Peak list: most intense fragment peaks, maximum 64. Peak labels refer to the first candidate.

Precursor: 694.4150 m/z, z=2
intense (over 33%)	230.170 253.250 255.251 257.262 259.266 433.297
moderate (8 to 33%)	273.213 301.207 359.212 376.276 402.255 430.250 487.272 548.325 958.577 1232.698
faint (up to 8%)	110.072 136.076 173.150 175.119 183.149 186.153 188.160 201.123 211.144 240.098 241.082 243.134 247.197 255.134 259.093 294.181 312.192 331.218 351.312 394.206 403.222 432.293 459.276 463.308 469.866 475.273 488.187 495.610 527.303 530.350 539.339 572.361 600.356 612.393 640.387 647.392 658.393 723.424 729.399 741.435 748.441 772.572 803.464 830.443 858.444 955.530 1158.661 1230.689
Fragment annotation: 376.276 y1 +K(tmt) | 433.297 y2 +G | 548.325 y3 +D | 647.392 y4 +V | 748.441 y5 +T | 958.577 y7 +PL | 301.207 b1 +(tmt)-A | 430.250 b2 +E | 527.303 b3 +P | 640.387 b4 +L | 741.435 b5 +T | 955.530 b7 +VD | 723.424 b5-H2O | 273.213 a1 | 402.255 a2 | 612.393 a4 | 294.181 int PLT-H2O | 312.192 int PLT | 230.170 whole tag
Rank 1: (tmt)-AEPLTVDGK(tmt) (very high)
Modified residues: a TMT 6/10/11-plex tag on the N-terminus and a TMT 6/10/11-plex tag on K9
Chemical formula: C56[13C]8H108N12[15N]2O19
Monoisotopic mass: 1386.8124 Da
Mass error: +2.2 ppm
Explained intensity: 41%
Bonds covered: 8 of 8
Protein match: Protein disulfide-isomerase 5-2 (KIW84_065079, A0A9D4WEF3)
Species: Pisum sativum
Precursor neutral mass: 1386.815 Da

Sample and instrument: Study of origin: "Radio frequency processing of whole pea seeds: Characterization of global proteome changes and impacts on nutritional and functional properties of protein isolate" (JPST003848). The sample was sourced from Lathyrus oleraceus subsp. oleraceus. Protease used: trypsin. MS/MS acquired on Q Exactive.